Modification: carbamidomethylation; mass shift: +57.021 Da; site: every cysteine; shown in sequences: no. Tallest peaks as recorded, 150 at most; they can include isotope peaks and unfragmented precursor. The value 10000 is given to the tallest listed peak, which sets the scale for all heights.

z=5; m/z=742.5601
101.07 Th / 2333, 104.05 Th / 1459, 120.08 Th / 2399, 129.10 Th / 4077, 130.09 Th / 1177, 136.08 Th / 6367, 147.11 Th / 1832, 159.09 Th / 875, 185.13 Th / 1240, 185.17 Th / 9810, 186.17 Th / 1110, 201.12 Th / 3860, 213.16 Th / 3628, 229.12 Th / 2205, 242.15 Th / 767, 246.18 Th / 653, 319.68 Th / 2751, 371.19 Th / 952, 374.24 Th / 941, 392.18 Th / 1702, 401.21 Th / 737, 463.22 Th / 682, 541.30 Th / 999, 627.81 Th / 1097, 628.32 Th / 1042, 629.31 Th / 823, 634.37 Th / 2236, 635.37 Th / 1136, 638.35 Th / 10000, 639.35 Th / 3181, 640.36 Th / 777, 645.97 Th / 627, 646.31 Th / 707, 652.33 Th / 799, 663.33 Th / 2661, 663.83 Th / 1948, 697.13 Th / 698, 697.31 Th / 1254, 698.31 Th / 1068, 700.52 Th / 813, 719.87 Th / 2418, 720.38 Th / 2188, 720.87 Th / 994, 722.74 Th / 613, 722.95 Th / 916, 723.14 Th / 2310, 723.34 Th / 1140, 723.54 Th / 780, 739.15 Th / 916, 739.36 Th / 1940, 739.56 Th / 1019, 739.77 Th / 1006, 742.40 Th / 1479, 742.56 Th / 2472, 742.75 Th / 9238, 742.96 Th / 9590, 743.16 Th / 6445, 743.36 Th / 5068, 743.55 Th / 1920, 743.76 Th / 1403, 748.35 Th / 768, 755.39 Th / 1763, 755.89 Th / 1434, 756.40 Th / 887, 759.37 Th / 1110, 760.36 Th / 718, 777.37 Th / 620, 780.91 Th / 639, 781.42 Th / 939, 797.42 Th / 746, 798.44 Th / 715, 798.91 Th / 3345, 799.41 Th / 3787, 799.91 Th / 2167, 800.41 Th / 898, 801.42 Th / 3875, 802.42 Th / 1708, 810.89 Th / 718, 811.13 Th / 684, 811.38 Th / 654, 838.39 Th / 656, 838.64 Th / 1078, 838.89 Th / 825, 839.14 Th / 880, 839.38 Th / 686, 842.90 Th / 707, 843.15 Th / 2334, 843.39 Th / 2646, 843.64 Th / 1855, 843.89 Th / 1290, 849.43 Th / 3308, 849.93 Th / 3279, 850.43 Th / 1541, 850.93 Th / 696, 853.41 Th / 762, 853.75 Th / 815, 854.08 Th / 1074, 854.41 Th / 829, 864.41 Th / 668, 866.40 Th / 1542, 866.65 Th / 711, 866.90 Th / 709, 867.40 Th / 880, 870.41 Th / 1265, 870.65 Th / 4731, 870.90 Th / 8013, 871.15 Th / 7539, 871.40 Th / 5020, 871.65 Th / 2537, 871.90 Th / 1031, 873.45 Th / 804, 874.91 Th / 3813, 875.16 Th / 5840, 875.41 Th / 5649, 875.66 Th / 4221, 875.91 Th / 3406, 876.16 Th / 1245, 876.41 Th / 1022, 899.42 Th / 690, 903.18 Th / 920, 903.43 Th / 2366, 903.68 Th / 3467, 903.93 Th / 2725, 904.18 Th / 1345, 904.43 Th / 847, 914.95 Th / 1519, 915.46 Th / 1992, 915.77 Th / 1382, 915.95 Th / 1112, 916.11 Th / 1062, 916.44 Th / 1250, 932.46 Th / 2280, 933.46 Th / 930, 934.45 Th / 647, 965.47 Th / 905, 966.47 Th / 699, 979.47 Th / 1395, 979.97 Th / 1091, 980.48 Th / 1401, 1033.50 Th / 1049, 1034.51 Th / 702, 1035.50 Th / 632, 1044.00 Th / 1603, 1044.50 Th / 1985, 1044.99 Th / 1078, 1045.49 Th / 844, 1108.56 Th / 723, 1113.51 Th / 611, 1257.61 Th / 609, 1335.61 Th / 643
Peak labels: y1 147.11 | y2 246.18 | y3 374.24 | y5 652.33 | y10^2+ 627.81 | y11^2+ 663.33 | y12^2+ 719.87 | y13^2+ 755.39 | y14^2+ 798.91 | y15^2+ 849.43 | y16^2+ 914.95 | y17^2+ 979.47 | y18^2+ 1044.00 | y22^3+ 853.41 | y30^5+ 722.74 | b2 213.16 | b8 965.47 | b11^2+ 698.31 | y1-H2O 129.10 | y1-NH3 130.09 | b7-NH3 811.38 | b23-NH3^2+ 1335.61 | a2 185.17 | prec-NH3^5+ 739.15 | prec^5+ 742.56 | internal-LQE 371.19 | immonium Q 101.07 | immonium M 104.05 | immonium Y 136.08 | immonium W 159.09 | a2 isotope 186.17 | y10^2+ isotope 628.32 | y11^2+ isotope 663.83 | prec-NH3^5+ isotope 739.36 | prec-NH3^5+ 2nd isotope 739.56 | prec^5+ isotope 742.75 | prec^5+ 2nd isotope 742.96 | prec^5+ 3rd isotope 743.16 | y13^2+ isotope 755.89 | y13^2+ 2nd isotope 756.40 | y14^2+ isotope 799.41 | y14^2+ 2nd isotope 799.91 | y14^2+ 3rd isotope 800.41 | y15^2+ isotope 849.93 | y15^2+ 2nd isotope 850.43 | y15^2+ 3rd isotope 850.93 | y22^3+ isotope 853.75 | y22^3+ 2nd isotope 854.08 | y16^2+ isotope 915.46 | y16^2+ 2nd isotope 915.95 | b8 isotope 966.47 | y17^2+ isotope 979.97 | y17^2+ 2nd isotope 980.48 | y18^2+ isotope 1044.50 | y18^2+ 2nd isotope 1044.99 | y18^2+ 3rd isotope 1045.49
Candidate: VLQEDKDHWDEVKEEMTSALATMRVDYDQVK (0.99)
Mods: none
Theoretical neutral mass: 3707.7447 Da
Matched intensity: 42%
Bond coverage: 18 of 30
Species: Homo sapiens
Residues whose order the peaks leave open: Q3-H8, D10-E11, V12-K13, T22-D26, Y27-D28

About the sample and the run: The sample was prepared from Homo sapiens. Recorded for this sample: extract: whole proteome; method: triplex SILAC (light/medium/heavy), basic reversed-phase fractionation, Q Exactive; silac mix: light DMSO, medium lenalidomide 1 uM, heavy lenalidomide 10 uM; fraction: 12. The sample was digested using trypsin. Fragmentation = HCD.